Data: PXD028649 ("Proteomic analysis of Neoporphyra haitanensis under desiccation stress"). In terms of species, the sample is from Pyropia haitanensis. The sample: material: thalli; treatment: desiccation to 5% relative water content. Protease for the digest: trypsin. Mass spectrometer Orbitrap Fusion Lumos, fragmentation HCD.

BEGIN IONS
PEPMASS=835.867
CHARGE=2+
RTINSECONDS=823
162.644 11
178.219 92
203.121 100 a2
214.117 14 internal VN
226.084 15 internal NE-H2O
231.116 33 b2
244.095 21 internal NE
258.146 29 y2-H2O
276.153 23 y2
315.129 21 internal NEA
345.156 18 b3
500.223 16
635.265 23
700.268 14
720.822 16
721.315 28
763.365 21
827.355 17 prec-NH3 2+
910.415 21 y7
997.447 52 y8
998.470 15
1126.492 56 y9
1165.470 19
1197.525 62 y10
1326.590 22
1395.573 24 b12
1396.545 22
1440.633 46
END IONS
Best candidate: MVNEAESFKDEDEK
Assignment confidence: 99%
Other possibilities: none close
Mods: none; Chemical formula: C69H107N17O29S; Share of listed intensity explained: 60%; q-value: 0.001; From protein: Heat shock protein 70-2 (HSP70-2, V9VFS4); Neutral mass: 1669.719 Da; Order not shown by the fragments: M1-V2, F8-D12, E13-K14